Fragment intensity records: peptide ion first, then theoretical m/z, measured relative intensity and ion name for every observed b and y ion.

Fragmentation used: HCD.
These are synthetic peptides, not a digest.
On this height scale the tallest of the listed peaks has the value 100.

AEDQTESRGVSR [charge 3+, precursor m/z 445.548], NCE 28
-----
175.119	1 (y1)
201.087	13 (b2)
316.114	2 (b3)
331.191	6 (y6^2)
395.712	4 (y7^2)
446.236	17 (y8^2)
510.265	19 (y9^2)
567.779	100 (y10^2)
632.300	19 (y11^2)
-----

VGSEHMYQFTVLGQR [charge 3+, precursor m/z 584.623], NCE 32
-----
157.097	7 (b2)
175.119	14 (y1)
237.145	3 (y4^2)
244.129	2 (b3)
286.679	1 (y5^2)
303.178	4 (y2)
360.199	68 (y3)
402.671	2 (b7^2)
466.700	9 (b8^2)
473.283	100 (y4)
510.231	6 (b5)
540.234	3 (b9^2)
572.352	60 (y5)
590.758	6 (b10^2)
641.271	14 (b6)
673.399	47 (y6)
690.348	3 (y11^2)
789.375	1 (b14^2)
798.385	2 (y13^2)
804.334	17 (b7)
820.468	25 (y7)
826.896	11 (y14^2)
932.393	32 (b8)
948.526	3 (y8)
1079.462	9 (b9)
1111.589	4 (y9)
1180.509	5 (b10)
1242.630	3 (y10)
1279.578	2 (b11)
-----

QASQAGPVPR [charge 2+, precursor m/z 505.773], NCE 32
-----
175.119	6 (y1)
200.103	23 (b2)
263.161	1 (y5^2)
272.172	47 (y2)
287.135	18 (b3)
362.709	1 (y7^2)
371.240	3 (y3)
415.194	3 (b4)
468.293	33 (y4)
525.314	100 (y5)
596.352	73 (y6)
724.410	20 (y7)
811.442	70 (y8)
882.479	13 (y9)
-----

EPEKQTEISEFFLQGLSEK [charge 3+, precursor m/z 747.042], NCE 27
-----
147.113	10 (y1)
267.150	11 (y5^2)
276.155	7 (y2)
331.179	3 (y6^2)
363.187	44 (y3)
387.721	6 (y7^2)
461.256	8 (y8^2)
476.271	9 (y4)
478.240	1 (b8^2)
521.756	1 (b9^2)
533.293	78 (y5)
534.790	10 (y9^2)
586.278	11 (b10^2)
599.311	2 (y10^2)
612.299	3 (b5)
642.827	2 (y11^2)
659.812	9 (b11^2)
661.352	66 (y6)
713.346	4 (b6)
733.346	4 (b12^2)
774.436	94 (y7)
789.888	3 (b13^2)
842.389	10 (b7)
853.917	1 (b14^2)
882.428	3 (b15^2)
921.504	100 (y8)
942.491	2 (y16^2)
955.473	7 (b8)
1007.012	1 (y17^2)
1042.505	4 (b9)
1068.572	52 (y9)
1171.548	11 (b10)
1197.615	19 (y10)
1284.647	27 (y11)
1318.616	8 (b11)
1397.731	2 (y12)
1465.685	3 (b12)
-----

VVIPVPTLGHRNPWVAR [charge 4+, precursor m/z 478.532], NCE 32
-----
175.119	2 (y1)
199.144	19 (b2)
312.228	1 (b3)
468.593	23 (y12^3)
518.283	1 (y8^2)
533.967	3 (y14^3)
546.794	6 (y9^2)
571.662	2 (y15^3)
603.336	7 (y10^2)
628.357	1 (y5)
653.860	7 (y11^2)
702.386	100 (y12^2)
751.921	8 (y13^2)
800.447	14 (y14^2)
-----

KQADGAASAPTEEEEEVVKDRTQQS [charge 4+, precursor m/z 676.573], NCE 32
-----
234.108	4 (y2)
257.161	2 (b2)
286.145	5 (b6^2)
321.664	6 (b7^2)
328.198	5 (b3)
365.180	11 (b8^2)
400.698	2 (b9^2)
431.723	4 (y7^2)
481.257	3 (y8^2)
500.246	10 (b5)
530.791	3 (y9^2)
571.283	39 (b6)
595.312	3 (y10^2)
619.316	10 (y5)
635.301	100 (y16^3)
642.321	31 (b7)
658.980	4 (y17^3)
659.833	5 (y11^2)
724.355	9 (y12^2)
729.353	28 (b8)
734.343	15 (y6)
735.349	4 (y20^3)
788.876	16 (y13^2)
800.390	32 (b9)
853.397	23 (y14^2)
862.438	18 (y7)
903.921	34 (y15^2)
952.448	94 (y16^2)
961.506	14 (y8)
987.966	4 (y17^2)
1031.482	3 (y18^2)
1060.575	5 (y9)
1189.617	3 (y10)
1318.660	2 (y11)
-----

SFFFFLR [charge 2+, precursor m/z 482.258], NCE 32
-----
175.119	12 (y1)
235.108	22 (b2)
288.203	4 (y2)
365.208	1 (y5^2)
382.176	3 (b3)
435.271	25 (y3)
582.340	53 (y4)
729.408	100 (y5)
-----

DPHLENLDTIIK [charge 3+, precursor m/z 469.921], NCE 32
-----
147.113	64 (y1)
187.144	25 (y3^2)
213.087	2 (b2)
237.668	4 (y4^2)
260.197	99 (y2)
296.640	7 (b5^2)
350.146	27 (b3)
353.661	6 (b6^2)
373.281	28 (y3)
410.203	2 (b7^2)
463.230	17 (b4)
474.329	68 (y4)
589.356	100 (y5)
592.273	40 (b5)
702.440	13 (y6)
706.315	50 (b6)
816.483	5 (y7)
819.400	10 (b7)
1035.474	2 (b9)
-----

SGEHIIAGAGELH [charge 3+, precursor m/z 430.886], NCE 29
-----
145.061	5 (b2)
156.077	100 (y1)
228.116	3 (y4^2)
262.627	5 (b5^2)
263.635	12 (y5^2)
269.161	41 (y2)
292.145	3 (y6^2)
319.169	3 (b6^2)
327.664	2 (y7^2)
354.687	2 (b7^2)
398.203	6 (y3)
411.162	37 (b4)
455.225	50 (y4)
509.277	1 (y10^2)
524.246	41 (b5)
526.262	12 (y5)
583.283	29 (y6)
602.309	2 (y12^2)
637.330	16 (b6)
654.321	15 (y7)
708.367	4 (b7)
765.389	9 (b8)
767.405	3 (y8)
-----